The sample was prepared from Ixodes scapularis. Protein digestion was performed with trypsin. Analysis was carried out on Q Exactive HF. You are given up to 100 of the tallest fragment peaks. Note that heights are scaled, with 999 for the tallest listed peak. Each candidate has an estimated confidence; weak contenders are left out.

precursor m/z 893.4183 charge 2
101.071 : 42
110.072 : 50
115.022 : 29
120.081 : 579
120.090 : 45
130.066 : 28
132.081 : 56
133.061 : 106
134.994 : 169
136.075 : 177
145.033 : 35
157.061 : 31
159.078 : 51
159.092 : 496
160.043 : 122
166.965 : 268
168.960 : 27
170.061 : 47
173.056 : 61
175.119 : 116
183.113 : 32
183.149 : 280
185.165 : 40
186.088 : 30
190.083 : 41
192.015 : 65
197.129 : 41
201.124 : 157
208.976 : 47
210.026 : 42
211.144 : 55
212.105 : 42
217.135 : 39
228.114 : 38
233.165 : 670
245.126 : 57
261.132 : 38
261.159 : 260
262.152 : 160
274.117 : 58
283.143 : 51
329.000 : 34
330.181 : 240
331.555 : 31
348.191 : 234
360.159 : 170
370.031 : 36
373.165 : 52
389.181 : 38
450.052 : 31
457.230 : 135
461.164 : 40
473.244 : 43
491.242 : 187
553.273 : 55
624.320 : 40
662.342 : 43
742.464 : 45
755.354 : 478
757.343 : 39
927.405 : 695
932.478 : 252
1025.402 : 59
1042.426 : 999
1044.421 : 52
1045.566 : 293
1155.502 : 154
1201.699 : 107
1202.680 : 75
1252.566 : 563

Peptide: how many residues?
Length: 16 residues.

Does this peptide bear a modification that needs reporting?
Yes. Reportable: deamidation on N7.

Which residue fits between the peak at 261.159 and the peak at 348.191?
The gap is 87.032, which matches serine (S), residue mass 87.032.

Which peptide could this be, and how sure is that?
FISWPLN[Deamidated]GDMASFGSR (0.99)

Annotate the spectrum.
175.119 [y1] | 262.152 [y2] | 553.273 [y5] | 624.320 [y6] | 755.354 [y7] | 927.405 [y9] | 1042.426 [y10] | 1155.502 [y11] | 1252.566 [y12] | 261.159 [b2] | 348.191 [b3] | 245.126 [y2-NH3] | 1025.402 [y10-NH3] | 330.181 [b3-H2O] | 233.165 [a2] | 159.078 [internal-AS] | 173.056 [internal-N[Deamidated]G] | 183.113 [internal-IS-H2O] | 183.149 [internal-PL-CO] | 201.124 [internal-IS] | 211.144 [internal-PL] | 274.117 [internal-SW] | 120.081 [immonium F] | 159.092 [immonium W]

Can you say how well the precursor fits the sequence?
Theory gives m/z 893.4169; the error is then +1.6 ppm.